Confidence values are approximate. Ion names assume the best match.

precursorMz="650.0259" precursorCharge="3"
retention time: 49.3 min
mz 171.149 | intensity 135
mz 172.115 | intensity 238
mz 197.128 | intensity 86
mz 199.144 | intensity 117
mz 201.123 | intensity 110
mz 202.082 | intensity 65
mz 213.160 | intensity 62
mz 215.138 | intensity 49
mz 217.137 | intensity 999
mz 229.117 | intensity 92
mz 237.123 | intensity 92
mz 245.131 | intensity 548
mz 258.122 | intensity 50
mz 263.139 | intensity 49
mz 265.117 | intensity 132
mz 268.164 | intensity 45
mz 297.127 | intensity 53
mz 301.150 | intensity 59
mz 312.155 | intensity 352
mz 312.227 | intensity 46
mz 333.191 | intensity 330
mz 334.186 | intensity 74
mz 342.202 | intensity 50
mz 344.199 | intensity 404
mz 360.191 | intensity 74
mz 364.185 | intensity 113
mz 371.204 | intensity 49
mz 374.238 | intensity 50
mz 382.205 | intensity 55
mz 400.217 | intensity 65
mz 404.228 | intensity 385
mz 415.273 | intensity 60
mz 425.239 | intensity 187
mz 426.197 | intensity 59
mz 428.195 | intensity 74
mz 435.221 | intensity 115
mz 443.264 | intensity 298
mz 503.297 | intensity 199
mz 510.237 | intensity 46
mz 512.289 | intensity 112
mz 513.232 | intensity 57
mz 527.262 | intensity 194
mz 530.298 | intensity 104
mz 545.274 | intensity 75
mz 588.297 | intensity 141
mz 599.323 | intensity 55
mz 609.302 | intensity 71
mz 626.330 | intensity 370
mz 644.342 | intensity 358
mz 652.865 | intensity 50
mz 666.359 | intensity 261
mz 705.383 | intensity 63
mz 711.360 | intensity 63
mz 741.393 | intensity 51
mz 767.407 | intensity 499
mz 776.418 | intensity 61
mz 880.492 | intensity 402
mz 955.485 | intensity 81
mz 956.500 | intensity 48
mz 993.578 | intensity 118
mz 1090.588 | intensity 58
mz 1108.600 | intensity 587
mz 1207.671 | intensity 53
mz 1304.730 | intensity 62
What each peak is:
y(2) +WK: 333.191
y(3) +A: 404.228
y(4) +V: 503.297
y(5) +Y: 666.359
y(6) +T: 767.407
y(7) +L: 880.492
y(8) +I: 993.578
y(9) +D: 1108.600
y(10) +V: 1207.671
y(11) +P: 1304.730
y(11)^2: 652.865
b(2) +MI: 245.131
b(3) +V: 344.199
b(4) +V: 443.264
b(5) +S: 530.298
b(6) +N: 644.342
b(7) +P: 741.393
b(9) +VD: 955.485
y(9)-H2O: 1090.588
b(5)-H2O: 512.289
b(6)-H2O: 626.330
a(2): 217.137
a(4): 415.273
VV-CO internal: 171.149
PV internal: 197.128
VV internal: 199.144
DI-CO internal: 201.123
SN internal: 202.082
IV internal: 213.160
LT internal: 215.138
DI internal: 229.117
TY-CO internal: 237.123
AW internal: 258.122
YV internal: 263.139
TY internal: 265.117
VSN internal: 301.150
PVD internal: 312.155
IVV internal: 312.227
DIL internal: 342.202
TYV internal: 364.185
VVSN internal: 400.217
PVDI internal: 425.239
NPVD internal: 426.197
TYVA internal: 435.221
First choice: MIVVSNPVDILTYVAWK
Reliability: 99%
Mods: none; Molecular formula: C92H146N20O24S; Monoisotopic mass: 1947.0540 Da; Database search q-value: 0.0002; Protein: L-lactate dehydrogenase (LOC101686916, A0A8U0NHL0); Position in protein: 176-192; Neutral mass: 1947.056 Da; Order not fixed by the main ion series: M1-I2, W16-K17

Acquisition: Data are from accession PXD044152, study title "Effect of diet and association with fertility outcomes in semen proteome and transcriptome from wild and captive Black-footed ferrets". The analysed material came from Mustela nigripes. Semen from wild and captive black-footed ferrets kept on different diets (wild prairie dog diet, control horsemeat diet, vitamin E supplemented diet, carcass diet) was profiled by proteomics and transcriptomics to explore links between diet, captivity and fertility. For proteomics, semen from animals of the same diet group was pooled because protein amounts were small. The protease here was trypsin.